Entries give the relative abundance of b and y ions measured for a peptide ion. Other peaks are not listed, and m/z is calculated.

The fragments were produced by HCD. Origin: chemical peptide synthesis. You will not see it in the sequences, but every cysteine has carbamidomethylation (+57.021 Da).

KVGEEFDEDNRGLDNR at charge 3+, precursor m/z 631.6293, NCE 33
175.1190 100 y(1)
228.1707 70 b(2)
289.1619 999 y(2)
404.1888 30 y(3)
422.7228 549 y(7)²⁺
480.2363 50 y(8)²⁺
543.2773 20 b(5)
544.7576 200 y(9)²⁺
574.2944 70 y(5)
602.2711 30 y(10)²⁺
675.8053 80 y(11)²⁺
740.3266 90 y(12)²⁺
802.8630 70 b(14)²⁺
804.8479 40 y(13)²⁺
805.3727 40 b(7)
833.3586 599 y(14)²⁺
844.4384 20 y(7)
882.8928 280 y(15)²⁺
1049.4421 30 b(9)

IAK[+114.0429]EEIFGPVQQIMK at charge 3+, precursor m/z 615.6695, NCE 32
147.1128 250 y(1)
185.1284 170 b(2)
278.1533 190 y(2)
391.2374 100 y(3)
422.2415 699 y(7)²⁺
427.2664 100 b(3)
450.7522 210 y(8)²⁺
519.2960 170 y(4)
524.2864 90 y(9)²⁺
556.3090 90 b(4)
647.3545 539 y(5)
685.3515 420 b(5)
746.4229 380 y(6)
798.4356 460 b(6)
830.9400 60 y(13)²⁺
843.4757 759 y(7)
866.4586 90 y(14)²⁺
900.4971 999 y(8)
945.5040 100 b(7)
1002.5255 100 b(8)
1047.5656 370 y(9)

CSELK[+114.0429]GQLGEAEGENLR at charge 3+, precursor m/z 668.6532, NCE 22
175.1190 80 y(1)
248.0699 180 b(2)
288.2030 40 y(2)
359.1799 10 y(6)²⁺
366.6709 20 b(5)²⁺
377.1125 280 b(3)
394.6985 110 y(7)²⁺
402.2459 100 y(3)
459.2109 210 b(7)²⁺
487.7305 120 y(9)²⁺
490.1966 250 b(4)
515.7529 430 b(8)²⁺
531.2885 90 y(4)
544.2637 400 b(9)²⁺
588.3100 859 y(5)
608.3018 40 y(11)²⁺
608.7850 460 b(10)²⁺
636.8126 240 y(12)²⁺
644.3035 400 b(11)²⁺
708.8248 270 b(12)²⁺
717.3526 779 y(6)
732.3345 300 b(5)
737.3356 60 b(13)²⁺
757.8815 400 y(13)²⁺
788.3897 899 y(7)
801.8569 40 b(14)²⁺
814.4235 280 y(14)²⁺
858.8783 20 b(15)²⁺
878.9448 290 y(15)²⁺
915.4203 20 b(16)²⁺
917.4323 569 y(8)
922.4609 80 y(16)²⁺
974.4537 999 y(9)
1030.4987 120 b(8)
1087.5200 230 b(9)
1215.5964 20 y(11)
1216.5626 40 b(10)
1272.6179 30 y(12)
1287.5997 30 b(11)

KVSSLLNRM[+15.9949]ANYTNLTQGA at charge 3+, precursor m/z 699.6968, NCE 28
147.0764 253 y(2)
228.1707 42 b(2)
275.1350 239 y(3)
376.1827 84 y(4)
558.8134 56 b(10)²⁺
615.8348 239 b(11)²⁺
697.3665 211 b(12)²⁺
747.8903 281 b(13)²⁺
804.9117 999 b(14)²⁺
861.4538 591 b(15)²⁺
911.9777 422 b(16)²⁺
976.0069 113 b(17)²⁺

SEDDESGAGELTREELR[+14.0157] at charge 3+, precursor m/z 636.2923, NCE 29
189.1346 70 y(1)
217.0819 320 b(2)
302.2187 40 y(2)
332.1089 80 b(3)
431.2613 10 y(3)
447.1358 40 b(4)
465.7720 30 y(7)²⁺
558.8040 100 y(9)²⁺
594.3226 60 y(10)²⁺
622.8333 330 y(11)²⁺
666.3493 609 y(12)²⁺
730.8706 320 y(13)²⁺
788.3841 330 y(14)²⁺
845.8976 999 y(15)²⁺
910.4189 20 y(16)²⁺